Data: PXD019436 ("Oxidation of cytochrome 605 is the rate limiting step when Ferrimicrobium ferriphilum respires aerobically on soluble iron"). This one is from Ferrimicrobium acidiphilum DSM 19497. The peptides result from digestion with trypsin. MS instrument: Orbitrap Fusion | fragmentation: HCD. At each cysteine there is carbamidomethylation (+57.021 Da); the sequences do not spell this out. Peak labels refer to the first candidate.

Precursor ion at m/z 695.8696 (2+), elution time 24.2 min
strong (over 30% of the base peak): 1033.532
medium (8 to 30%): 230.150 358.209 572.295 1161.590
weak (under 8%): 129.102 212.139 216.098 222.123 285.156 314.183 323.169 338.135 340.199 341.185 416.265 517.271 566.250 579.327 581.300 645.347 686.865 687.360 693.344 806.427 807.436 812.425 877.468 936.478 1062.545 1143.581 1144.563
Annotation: 416.265 = y3 +QLR | 579.327 = y4 +Y | 807.436 = y6 +ID | 936.478 = y7 +E | 1033.532 = y8 +P | 517.271 = y8^2+ | 1161.590 = y9 +Q | 581.300 = y9^2+ | 645.347 = y10^2+ +K | 230.150 = b2 +TK | 358.209 = b3 +Q | 1143.581 = y9-H2O | 1144.563 = y9-NH3 | 572.295 = y9-H2O^2+ | 212.139 = b2-H2O | 340.199 = b3-H2O | 341.185 = b3-NH3 | 686.865 = precursor-H2O^2+ | 687.360 = precursor-NH3^2+
Possible peptides: {"TKQPEIDYQLR": 0.99}
Molecular formula: C61H99N17O20
Theoretical neutral mass: 1389.7252 Da
Intensity explained: 91%
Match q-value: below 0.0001
Source protein: Uncharacterized protein (FEAC_18960, A0A0D8FVY4)
Location: 487-497
Species: Ferrimicrobium acidiphilum